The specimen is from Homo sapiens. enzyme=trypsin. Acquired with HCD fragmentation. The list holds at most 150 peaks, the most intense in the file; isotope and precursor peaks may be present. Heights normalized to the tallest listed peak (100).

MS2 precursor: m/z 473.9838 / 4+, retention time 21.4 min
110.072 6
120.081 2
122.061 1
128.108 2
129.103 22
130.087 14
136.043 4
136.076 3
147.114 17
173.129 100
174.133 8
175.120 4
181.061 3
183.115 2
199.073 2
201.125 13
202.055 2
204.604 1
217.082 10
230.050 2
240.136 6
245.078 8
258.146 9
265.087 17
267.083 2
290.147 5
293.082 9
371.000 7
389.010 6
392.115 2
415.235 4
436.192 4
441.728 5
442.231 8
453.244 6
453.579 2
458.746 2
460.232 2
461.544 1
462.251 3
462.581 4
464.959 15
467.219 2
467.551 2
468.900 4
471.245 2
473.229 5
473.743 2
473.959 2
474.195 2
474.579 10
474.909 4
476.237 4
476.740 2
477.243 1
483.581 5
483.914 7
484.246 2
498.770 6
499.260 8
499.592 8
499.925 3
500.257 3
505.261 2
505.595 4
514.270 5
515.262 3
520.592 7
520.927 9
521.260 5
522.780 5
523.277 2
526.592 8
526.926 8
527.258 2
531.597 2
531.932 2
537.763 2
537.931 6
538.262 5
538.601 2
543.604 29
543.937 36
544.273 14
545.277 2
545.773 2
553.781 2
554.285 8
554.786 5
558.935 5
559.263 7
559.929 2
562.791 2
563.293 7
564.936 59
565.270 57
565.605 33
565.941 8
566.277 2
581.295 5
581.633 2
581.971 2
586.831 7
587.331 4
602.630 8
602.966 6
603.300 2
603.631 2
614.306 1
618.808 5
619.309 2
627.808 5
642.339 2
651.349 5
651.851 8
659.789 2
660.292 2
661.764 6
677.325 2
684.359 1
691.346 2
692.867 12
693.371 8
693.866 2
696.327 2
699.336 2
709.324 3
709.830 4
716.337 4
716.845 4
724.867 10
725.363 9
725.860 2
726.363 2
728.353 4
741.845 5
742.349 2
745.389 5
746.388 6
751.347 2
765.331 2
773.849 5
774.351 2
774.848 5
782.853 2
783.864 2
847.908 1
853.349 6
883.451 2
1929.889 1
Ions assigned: y1 (147.114), y7++ (458.746), y8++ (522.780), y9++ (586.831), y10++ (651.349), y11++ (724.867), y11+++ (483.581), y12+++ (526.592), y13+++ (564.936), y14+++ (602.630), b2 (201.125), y1-H2O (129.103), y1-NH3 (130.087), y2-H2O (258.146), y5-H2O (614.306), y8-NH3++ (514.270), y10-H2O++ (642.339), y11-CH4SO++ (692.867), b2-H2O (183.115), b12-NH3++ (751.347), a2 (173.129), int DEM[Oxidation] (392.115), a2 M+1 (174.133), y11+++ M+1 (483.914), y11+++ M+2 (484.246), y8++ M+1 (523.277), y12+++ M+1 (526.926), y12+++ M+2 (527.258), y13+++ M+1 (565.270), y13+++ M+2 (565.605), y13+++ M+3 (565.941), y9++ M+1 (587.331), y14+++ M+1 (602.966), y14+++ M+2 (603.300), y14+++ M+3 (603.631), y11-CH4SO++ M+1 (693.371), y11-CH4SO++ M+2 (693.866), y11++ M+1 (725.363), y11++ M+2 (725.860), y11++ M+3 (726.363)
Candidates:
* SLDEM[Oxidation]EKQQREQVEK (99%)
Theoretical neutral mass: 1891.8946 Da | Precursor mass error: +6.1 ppm | Cleavages seen: 9 of 14 | Precursor neutral mass: 1891.906 Da | Order not fixed by the main ion series: Q9-E14